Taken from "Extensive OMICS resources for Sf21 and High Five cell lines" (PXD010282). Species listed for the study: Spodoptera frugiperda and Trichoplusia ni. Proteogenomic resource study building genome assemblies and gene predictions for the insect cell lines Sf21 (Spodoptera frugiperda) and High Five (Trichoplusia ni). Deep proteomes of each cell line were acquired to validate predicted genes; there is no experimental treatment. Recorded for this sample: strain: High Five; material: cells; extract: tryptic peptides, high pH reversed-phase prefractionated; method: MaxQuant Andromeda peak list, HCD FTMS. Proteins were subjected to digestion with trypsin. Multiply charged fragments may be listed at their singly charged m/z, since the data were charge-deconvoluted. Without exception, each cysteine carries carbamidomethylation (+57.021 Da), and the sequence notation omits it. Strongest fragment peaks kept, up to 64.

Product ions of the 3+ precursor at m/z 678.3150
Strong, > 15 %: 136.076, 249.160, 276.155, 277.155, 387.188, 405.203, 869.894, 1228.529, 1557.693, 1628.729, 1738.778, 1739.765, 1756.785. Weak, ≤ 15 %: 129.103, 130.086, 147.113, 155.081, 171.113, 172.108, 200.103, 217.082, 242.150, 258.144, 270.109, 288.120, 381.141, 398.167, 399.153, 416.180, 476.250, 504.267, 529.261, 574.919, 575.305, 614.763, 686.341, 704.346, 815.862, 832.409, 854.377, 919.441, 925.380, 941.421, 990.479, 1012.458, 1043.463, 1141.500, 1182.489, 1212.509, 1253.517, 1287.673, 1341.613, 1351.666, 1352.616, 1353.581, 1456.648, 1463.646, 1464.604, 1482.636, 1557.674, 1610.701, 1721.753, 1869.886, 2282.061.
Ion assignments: y1 +K 147.113, y2 +E 276.155, y3 +E 405.203, y4 +V 504.267, y5 +A 575.305, y6 +E 704.346, y7 +Q 832.409, y8 +S 919.441, y9 +A 990.479, y10 +E(+21.98) 1141.500, y11 +S 1228.529, y11++ 614.763, y12 +L 1341.613, y13 +D 1456.648, y14 +T 1557.693, y16 +QA 1756.785, y17 +I 1869.886, b2 +YI 277.155, b4 +QA 476.250, b9 1043.463, b15 1628.729, y1-H2O 129.103, y1-NH3 130.086, y2-H2O 258.144, y3-H2O 387.188, y6-H2O 686.341, y16-H2O 1738.778, y16-H2O++ 869.894, b16-H2O 1739.765, a2 249.160, int(AV) 171.113, int(QA-CO) 172.108, int(QA) 200.103, int(TD) 217.082, int(IQ) 242.150, int(ATD-H2O) 270.109, int(ATD) 288.120, int(QATD) 416.180, Y immonium 136.076
Assignment: YIQATDLSEASQEAVEEK plus a sodium ion in place of a proton (+21.982 Da), site not determined
Match probability: 90%